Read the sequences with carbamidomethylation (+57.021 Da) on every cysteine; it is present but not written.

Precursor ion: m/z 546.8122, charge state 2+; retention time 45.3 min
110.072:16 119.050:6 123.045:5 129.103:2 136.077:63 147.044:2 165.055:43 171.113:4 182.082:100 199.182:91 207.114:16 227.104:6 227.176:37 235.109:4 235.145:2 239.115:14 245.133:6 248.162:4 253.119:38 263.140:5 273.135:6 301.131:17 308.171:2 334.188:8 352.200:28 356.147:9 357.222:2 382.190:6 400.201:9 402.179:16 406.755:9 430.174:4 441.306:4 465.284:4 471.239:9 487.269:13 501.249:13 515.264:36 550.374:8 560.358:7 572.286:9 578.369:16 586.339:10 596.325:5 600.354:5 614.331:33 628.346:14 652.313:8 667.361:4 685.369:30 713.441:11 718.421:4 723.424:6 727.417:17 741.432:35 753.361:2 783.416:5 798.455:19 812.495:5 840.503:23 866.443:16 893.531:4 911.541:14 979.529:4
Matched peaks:
y1 +Y	182.08
y2 +A	253.12
y5 +HYV	652.31
y6 +T	753.36
y7 +L	866.44
y8 +L	979.53
b2 +LL	227.18
b4 +LT	441.31
b5 +H	578.37
b6 +Y	741.43
b7 +V	840.50
b8 +A	911.54
y2-H2O	235.11
b5-H2O	560.36
b6-H2O	723.42
b8-H2O	893.53
a2	199.18
a5	550.37
a6	713.44
internal VA	171.11
internal YV-CO	235.15
internal TH	239.12
internal YV	263.14
internal HY-CO	273.14
internal HY	301.13
internal LTH-H2O	334.19
internal LTH	352.20
internal HYV	400.20
internal THY	402.18
internal LLTH	465.28
internal HYVA	471.24
internal THYV	501.25
internal LTHY	515.26
immonium H	110.07
immonium Y	136.08
Top candidate: LLLTHYVAY, 99%
Mods: none; Chemical formula: C54H81N11O13; Mass error: +7.6 ppm; Protein's organism: Homo sapiens; Precursor neutral mass: 1091.610 Da

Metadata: The sample under study is from Homo sapiens. The spectra were recorded with HCD fragmentation.